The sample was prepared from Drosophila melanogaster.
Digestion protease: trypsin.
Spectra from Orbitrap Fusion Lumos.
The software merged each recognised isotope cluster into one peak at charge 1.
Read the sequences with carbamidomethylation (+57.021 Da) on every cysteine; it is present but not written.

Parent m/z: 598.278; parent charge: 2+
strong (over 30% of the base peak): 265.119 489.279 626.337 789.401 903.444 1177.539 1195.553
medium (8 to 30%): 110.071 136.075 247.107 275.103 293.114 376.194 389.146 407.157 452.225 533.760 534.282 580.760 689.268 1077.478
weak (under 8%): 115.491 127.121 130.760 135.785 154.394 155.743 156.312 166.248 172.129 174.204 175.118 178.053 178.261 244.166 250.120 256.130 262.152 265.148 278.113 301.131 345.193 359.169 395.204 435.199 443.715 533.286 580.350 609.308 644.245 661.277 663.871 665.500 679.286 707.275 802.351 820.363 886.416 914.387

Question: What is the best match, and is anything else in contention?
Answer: EYNYHLNSR, probability 99%

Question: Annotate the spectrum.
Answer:
mz,ion
626.337,y5
1195.553,precursor
489.279,y4
789.401,y6
903.444,y7
265.119,a2
376.194,y3
389.146,b3-H2O
452.225,y7 2+
136.075,imm Y
293.114,b2
533.760,y8 2+
689.268,b5-H2O
275.103,b2-H2O
407.157,b3
110.071,imm H
395.204,y6 2+
262.152,y2
707.275,b5
175.118,y1
278.113,internal YN
609.308,y5-NH3
802.351,b6-H2O
886.416,y7-NH3
250.120,internal YN-CO
359.169,y3-NH3
443.715,y7-NH3 2+
820.363,b6
679.286,a5
301.131,internal YH

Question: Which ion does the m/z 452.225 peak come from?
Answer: That peak, m/z 452.225, is y7 2+: the last 7 residues (NYHLNSR), charge 2+.